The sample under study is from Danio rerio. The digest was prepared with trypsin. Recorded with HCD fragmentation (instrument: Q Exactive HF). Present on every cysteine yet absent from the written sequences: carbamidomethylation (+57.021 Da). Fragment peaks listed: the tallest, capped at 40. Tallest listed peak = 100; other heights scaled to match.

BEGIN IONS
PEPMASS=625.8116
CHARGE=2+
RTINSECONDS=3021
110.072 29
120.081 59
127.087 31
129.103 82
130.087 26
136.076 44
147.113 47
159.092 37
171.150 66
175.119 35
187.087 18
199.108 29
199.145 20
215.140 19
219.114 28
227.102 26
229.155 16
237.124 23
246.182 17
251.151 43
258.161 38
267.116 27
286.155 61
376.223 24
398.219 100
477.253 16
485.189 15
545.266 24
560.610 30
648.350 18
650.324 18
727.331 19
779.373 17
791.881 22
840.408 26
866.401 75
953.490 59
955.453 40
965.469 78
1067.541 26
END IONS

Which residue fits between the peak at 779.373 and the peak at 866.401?
Observed difference: 87.028. Matching residue: serine (S). Residue mass: 87.032.

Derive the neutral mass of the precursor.
1249.609 Da, the result of (m/z minus 1.00728) times 2.

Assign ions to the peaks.
F immonium at 120.081; W immonium at 159.092; y1 at 175.119; a2 at 258.161; b2 at 286.155; y5 at 650.324; y6 at 779.373; y7 at 866.401; y8 at 965.469

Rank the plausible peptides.
VWVSEAFQER - 99%

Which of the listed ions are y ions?
y1, y5, y6, y7 and y8.